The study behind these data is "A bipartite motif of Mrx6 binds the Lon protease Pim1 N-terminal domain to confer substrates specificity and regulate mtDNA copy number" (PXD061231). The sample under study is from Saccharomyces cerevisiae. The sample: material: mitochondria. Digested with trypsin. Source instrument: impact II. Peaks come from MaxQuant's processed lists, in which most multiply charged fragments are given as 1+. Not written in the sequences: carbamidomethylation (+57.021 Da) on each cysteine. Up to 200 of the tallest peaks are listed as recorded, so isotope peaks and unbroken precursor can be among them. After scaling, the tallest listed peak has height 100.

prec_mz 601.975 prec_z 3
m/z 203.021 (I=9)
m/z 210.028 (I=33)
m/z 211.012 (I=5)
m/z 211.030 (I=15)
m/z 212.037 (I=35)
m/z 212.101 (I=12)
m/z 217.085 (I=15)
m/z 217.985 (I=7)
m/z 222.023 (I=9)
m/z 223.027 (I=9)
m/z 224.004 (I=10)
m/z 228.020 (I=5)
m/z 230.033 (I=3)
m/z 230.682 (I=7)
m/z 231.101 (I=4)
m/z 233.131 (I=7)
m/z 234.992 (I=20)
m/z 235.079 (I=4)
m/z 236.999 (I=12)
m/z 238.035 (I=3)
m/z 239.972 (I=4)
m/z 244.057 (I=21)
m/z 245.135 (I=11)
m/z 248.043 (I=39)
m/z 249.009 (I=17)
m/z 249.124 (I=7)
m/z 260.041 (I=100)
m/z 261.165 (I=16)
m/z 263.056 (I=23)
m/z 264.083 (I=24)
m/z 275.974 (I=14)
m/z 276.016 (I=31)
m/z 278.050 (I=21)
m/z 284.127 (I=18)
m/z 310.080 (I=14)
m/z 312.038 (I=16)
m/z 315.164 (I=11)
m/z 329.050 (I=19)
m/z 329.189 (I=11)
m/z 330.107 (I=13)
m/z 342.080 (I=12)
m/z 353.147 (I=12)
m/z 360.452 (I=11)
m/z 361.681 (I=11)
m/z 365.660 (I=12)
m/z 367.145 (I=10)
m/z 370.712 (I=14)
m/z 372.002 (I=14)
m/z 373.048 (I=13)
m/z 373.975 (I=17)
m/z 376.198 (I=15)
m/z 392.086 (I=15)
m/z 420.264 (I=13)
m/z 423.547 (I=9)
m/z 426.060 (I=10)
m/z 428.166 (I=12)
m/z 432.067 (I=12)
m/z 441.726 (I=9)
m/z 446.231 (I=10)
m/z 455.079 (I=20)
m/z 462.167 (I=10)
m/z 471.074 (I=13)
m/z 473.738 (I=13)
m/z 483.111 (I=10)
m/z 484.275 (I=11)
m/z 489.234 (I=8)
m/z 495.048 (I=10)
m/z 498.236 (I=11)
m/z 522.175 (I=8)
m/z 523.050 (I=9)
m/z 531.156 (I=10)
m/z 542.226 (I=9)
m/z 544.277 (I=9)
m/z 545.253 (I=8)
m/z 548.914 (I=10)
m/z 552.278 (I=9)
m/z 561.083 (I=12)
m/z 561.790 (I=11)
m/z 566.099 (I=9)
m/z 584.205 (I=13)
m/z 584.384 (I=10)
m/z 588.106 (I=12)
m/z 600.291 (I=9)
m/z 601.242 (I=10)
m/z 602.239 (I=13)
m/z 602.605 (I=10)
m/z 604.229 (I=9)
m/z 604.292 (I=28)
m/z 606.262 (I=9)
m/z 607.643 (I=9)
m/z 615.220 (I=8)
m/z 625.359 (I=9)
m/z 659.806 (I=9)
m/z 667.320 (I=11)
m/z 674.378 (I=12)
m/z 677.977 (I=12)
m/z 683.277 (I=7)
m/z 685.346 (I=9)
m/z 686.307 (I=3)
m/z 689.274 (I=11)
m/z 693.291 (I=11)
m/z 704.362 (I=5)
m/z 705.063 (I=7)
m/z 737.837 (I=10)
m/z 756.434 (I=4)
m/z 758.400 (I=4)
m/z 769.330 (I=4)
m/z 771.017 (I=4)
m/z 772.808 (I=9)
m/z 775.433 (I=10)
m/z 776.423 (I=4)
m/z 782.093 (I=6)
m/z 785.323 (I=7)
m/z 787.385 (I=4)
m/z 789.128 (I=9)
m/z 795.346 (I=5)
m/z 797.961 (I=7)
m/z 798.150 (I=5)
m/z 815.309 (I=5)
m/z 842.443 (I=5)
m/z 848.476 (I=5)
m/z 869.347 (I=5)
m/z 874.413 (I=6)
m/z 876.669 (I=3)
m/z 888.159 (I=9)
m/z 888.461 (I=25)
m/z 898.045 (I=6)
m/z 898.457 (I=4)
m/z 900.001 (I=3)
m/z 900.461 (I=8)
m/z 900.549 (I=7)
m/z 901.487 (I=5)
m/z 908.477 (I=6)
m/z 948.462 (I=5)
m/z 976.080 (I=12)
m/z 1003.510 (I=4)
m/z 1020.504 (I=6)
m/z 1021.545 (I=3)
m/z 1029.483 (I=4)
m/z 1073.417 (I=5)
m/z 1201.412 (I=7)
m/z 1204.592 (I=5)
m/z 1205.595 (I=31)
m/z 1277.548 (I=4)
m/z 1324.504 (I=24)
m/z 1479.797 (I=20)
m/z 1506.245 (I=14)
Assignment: FFRFSVGGMTDVAEIK 60%; or another sequence or form 40%
Neutral mass: 1802.903 Da
Labelled peaks:
y6: 674.378
y7: 775.433
y10: 1020.504
b5: 685.346
b8: 898.457
b9: 1029.483
y7-NH3: 758.400
y8-H2O: 888.461
y9-NH3^2: 473.738